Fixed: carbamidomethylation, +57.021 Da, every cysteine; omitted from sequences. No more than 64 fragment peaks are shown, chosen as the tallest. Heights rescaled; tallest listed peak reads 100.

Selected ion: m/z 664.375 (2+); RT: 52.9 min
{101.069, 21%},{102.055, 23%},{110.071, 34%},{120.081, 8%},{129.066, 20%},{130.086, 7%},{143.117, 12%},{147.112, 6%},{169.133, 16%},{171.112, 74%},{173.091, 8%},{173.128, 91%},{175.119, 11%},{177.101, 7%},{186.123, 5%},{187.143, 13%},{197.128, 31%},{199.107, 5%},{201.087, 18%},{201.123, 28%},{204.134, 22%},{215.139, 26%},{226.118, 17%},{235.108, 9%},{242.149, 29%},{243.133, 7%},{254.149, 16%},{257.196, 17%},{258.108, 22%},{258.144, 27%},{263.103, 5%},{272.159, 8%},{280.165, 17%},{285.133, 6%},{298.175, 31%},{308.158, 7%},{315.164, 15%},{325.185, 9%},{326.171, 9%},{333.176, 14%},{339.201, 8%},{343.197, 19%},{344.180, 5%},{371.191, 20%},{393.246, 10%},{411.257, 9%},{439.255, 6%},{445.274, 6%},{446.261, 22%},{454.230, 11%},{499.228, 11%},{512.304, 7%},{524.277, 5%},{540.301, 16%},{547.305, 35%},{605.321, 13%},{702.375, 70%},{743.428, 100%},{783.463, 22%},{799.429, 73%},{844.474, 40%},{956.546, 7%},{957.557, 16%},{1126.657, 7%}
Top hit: LGAELTPVTLEGK (prob. 0.99)
Elemental formula: C59H102N14O20 | Theoretical neutral mass: 1326.7395 Da | Backbone bonds with an ion: 10 of 12 | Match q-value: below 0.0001 | Protein: Uncharacterized protein (HMPREF9195_00579, A0AA87NTL1) | Location: 76-88 | Neutral mass: 1326.735 Da
Assigned peaks: {"E immonium": 102.055, "y_1-NH3": 130.086, "a_2": 143.117, "y_1": 147.112, "b_2": 171.112, "y_2-H2O": 186.123, "y_2": 204.134, "b_3": 242.149, "internal GAE": 258.108, "internal TPV-H2O": 280.165, "internal TPV": 298.175, "y_3-H2O": 315.164, "internal ELT-H2O": 326.171, "y_3": 333.176, "a_4": 343.197, "internal ELT": 344.180, "b_4": 371.191, "internal LTPV": 411.257, "y_4": 446.261, "internal PVTLE": 540.301, "y_5": 547.305, "y_7": 743.428, "y_8": 844.474, "y_9": 957.557}
Probably co-isolated: DFVHFDDTSEPPTETVR, charge 3, m/z 664.64; its peaks: y_1 175.119, b_2 263.103, b_4 499.228, y_5 605.321, y_6 702.375, y_7 799.429

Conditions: Sample details: material: cell pellet. Digest: trypsin. The instrument used was Q Exactive.